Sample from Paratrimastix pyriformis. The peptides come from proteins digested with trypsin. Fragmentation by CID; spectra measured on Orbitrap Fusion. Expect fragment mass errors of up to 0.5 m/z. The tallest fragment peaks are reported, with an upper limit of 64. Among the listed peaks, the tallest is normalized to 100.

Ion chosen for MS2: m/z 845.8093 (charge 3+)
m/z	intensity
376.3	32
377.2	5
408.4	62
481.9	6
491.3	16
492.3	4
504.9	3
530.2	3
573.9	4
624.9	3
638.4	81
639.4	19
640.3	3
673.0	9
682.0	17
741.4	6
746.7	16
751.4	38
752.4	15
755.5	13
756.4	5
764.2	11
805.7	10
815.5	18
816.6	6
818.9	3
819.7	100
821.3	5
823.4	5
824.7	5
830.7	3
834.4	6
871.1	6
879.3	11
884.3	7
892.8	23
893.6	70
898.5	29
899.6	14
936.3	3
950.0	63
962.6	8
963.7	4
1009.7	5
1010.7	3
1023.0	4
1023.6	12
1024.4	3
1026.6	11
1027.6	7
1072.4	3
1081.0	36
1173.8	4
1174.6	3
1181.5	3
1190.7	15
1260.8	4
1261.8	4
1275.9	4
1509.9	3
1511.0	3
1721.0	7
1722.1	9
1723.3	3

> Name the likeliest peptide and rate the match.
(tmt)-K(tmt)LDFPSESFQFIFDK(tmt)
How sure: near certain

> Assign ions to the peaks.
376.3 is y1, 377.2 is y1 isotope, 408.4 is b3^2, 481.9 is b4^2, 491.3 is y2, 492.3 is y2 isotope, 573.9 is b6^2, 638.4 is y3, 639.4 is y3 isotope, 673.0 is b8-18^2, 682.0 is b8^2, 746.7 is b9-18^2, 751.4 is y4, 752.4 is y4 isotope, 755.5 is b9^2, 815.5 is b3, 816.6 is b3 isotope, 819.7 is b10^2, 892.8 is b11^2, 898.5 is y5, 899.6 is y5 isotope, 950.0 is b12^2, 962.6 is b4, 963.7 is b4 isotope, 1023.0 is b13^2, 1026.6 is y6, 1027.6 is y6 isotope, 1081.0 is b14^2, 1173.8 is y7, 1174.6 is y7 isotope, 1260.8 is y8, 1275.9 is b7, 1509.9 is b9, 1511.0 is b9 isotope, 1721.0 is y12, 1722.1 is y12 isotope

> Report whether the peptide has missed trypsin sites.
After K1; 1 in total.

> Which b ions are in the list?
b3, b4, b6, b7, b8, b9, b10, b11, b12, b13 and b14.